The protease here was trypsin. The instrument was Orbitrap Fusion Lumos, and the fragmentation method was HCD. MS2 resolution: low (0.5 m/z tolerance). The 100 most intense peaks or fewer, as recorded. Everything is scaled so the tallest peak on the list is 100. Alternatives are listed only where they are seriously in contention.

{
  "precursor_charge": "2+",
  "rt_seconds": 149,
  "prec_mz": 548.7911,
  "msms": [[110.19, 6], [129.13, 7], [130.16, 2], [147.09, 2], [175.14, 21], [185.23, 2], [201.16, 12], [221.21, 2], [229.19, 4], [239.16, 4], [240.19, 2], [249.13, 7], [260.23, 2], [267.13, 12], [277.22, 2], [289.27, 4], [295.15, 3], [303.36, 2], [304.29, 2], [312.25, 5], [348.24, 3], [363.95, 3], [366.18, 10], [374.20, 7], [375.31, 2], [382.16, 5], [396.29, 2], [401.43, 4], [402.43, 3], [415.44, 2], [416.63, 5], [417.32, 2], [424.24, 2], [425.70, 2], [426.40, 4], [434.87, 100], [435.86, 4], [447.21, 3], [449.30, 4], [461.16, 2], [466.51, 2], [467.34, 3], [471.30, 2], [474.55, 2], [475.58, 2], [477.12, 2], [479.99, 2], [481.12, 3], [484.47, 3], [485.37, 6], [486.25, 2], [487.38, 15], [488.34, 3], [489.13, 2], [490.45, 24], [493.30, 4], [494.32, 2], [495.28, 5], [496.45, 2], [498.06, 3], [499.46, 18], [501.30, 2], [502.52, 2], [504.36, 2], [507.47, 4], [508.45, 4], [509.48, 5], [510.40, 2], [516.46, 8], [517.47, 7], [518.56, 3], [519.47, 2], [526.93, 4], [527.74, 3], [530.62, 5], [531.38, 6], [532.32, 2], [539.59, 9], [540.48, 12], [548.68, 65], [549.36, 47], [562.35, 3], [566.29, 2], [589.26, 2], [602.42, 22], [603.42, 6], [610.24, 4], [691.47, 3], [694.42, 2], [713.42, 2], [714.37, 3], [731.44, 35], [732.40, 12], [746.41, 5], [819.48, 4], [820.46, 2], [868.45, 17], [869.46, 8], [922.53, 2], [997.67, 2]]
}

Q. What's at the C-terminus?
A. That is arginine (R).

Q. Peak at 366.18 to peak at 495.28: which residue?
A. With a residue mass of 129.04, glutamate (E) matches the gap of 129.10.

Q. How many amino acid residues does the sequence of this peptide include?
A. Length: 9 residues.

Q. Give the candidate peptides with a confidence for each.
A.
1) VEHEDIAKR: high

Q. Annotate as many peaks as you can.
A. y1 175.14; y2 303.36; y3 374.20; y4 487.38; y5 602.42; y6 731.44; y7 868.45; y7 2+ 434.87; y8 2+ 499.46; b2 229.19; b3 366.18; b4 495.28; b5 610.24; b8 922.53; y6-H2O 713.42; y6-NH3 714.37; y8-H2O 2+ 490.45; b3-H2O 348.24; a2 201.16; parent-H2O 2+ 539.59; imm H 110.19; y3 M+1 375.31; y4 M+1 488.34; b4 M+1 496.45; y5 M+1 603.42; y6 M+1 732.40; y7 M+1 869.46

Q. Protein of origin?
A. Aminopeptidase N (pepN, P04825), residues 670 to 678.

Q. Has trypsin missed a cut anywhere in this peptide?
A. Yes: after K8 (1 in all).